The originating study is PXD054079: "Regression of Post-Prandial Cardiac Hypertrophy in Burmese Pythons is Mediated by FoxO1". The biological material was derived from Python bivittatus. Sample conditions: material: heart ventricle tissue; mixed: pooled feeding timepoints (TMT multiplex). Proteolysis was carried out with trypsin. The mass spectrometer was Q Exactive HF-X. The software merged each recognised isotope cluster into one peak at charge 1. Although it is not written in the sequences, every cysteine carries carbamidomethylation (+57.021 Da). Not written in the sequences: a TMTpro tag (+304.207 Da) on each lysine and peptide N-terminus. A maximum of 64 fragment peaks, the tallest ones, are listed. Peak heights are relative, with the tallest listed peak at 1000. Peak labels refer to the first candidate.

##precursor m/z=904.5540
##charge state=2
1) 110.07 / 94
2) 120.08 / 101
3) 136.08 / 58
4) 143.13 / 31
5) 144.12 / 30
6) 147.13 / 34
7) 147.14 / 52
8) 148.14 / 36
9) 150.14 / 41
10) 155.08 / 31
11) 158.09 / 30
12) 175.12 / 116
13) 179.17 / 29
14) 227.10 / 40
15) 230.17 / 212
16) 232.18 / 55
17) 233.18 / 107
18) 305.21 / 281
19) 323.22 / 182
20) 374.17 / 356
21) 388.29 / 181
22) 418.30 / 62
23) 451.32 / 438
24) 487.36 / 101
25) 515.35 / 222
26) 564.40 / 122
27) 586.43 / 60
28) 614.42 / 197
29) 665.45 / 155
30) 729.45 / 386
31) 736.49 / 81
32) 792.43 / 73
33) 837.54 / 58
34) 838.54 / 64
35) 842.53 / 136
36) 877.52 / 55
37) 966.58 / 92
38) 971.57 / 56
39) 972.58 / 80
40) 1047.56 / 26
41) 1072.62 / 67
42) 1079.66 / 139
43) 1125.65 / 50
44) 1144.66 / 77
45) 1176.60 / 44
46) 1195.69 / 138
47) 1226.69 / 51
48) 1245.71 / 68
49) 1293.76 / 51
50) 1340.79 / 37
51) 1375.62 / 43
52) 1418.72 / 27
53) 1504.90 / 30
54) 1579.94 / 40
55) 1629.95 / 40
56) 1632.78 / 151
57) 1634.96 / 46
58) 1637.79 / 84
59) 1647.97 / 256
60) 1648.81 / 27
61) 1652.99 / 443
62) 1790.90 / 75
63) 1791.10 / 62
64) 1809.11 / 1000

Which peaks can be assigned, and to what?
m/z 451.32: y1 +K
m/z 564.40: y2 +L
m/z 665.45: y3 +T
m/z 736.49: y4 +A
m/z 837.54: y5 +T
m/z 966.58: y6 +E
m/z 1079.66: y7 +I
m/z 1293.76: y9 +VD
m/z 515.35: b2 +PL
m/z 614.42: b3 +V
m/z 729.45: b4 +D
m/z 842.53: b5 +I
m/z 971.57: b6 +E
m/z 1072.62: b7 +T
m/z 1125.65: b8-H2O
m/z 1226.69: b9-H2O
m/z 487.36: a2
m/z 586.43: a3
m/z 305.21: whole tag

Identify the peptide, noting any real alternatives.
PLVDIETATLK (0.99)

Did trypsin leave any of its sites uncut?
No.

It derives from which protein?
Dihydrolipoamide acetyltransferase component of pyruvate dehydrogenase complex (DBT, A0A9F2MVG4), residues 134 to 144.